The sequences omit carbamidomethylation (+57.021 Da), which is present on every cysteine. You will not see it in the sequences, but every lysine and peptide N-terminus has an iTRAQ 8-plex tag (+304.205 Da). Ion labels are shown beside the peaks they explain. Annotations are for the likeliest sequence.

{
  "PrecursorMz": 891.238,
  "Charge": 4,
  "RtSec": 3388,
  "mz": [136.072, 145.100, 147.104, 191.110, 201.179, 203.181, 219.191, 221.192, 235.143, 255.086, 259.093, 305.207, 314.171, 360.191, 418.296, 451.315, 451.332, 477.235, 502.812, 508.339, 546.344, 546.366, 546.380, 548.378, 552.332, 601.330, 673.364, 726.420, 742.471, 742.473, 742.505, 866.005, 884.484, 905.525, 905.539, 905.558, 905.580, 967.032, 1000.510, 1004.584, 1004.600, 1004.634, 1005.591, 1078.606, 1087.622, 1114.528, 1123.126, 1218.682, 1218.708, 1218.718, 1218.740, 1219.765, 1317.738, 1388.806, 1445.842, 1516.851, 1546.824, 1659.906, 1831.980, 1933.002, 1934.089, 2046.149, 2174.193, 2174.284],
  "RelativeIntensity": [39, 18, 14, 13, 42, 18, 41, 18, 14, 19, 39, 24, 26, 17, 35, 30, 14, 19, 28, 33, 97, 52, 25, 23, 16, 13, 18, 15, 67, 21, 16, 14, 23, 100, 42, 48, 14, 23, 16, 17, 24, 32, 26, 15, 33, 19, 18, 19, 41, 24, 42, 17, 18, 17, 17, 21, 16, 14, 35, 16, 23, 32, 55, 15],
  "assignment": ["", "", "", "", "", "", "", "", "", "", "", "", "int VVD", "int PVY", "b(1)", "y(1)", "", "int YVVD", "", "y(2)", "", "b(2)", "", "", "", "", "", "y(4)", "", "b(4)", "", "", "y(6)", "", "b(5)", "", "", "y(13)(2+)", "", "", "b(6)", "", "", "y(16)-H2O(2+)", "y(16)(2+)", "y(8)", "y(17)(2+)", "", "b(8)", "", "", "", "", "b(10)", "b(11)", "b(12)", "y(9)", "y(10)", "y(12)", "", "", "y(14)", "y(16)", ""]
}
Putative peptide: IQPVYVVDVAGALTTALKDDGTSMGK - confident, 99%
PTMs: only the fixed ones; Calculated mass: 3560.9892 Da; Cleavages seen: 19 of 25; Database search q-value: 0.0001; Species: Arachis hypogaea; Order not fixed by the main ion series: P3-V4, V7-D8, T15-A16, G21-T22, S23-M24

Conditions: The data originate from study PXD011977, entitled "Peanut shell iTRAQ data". Sample origin: Arachis hypogaea. Sample details: run type: fraction series; material: shell; extract: high-pH reversed-phase peptide fraction; itraq channels: mixed treatment conditions. enzyme=trypsin. Spectra were acquired on TripleTOF 5600.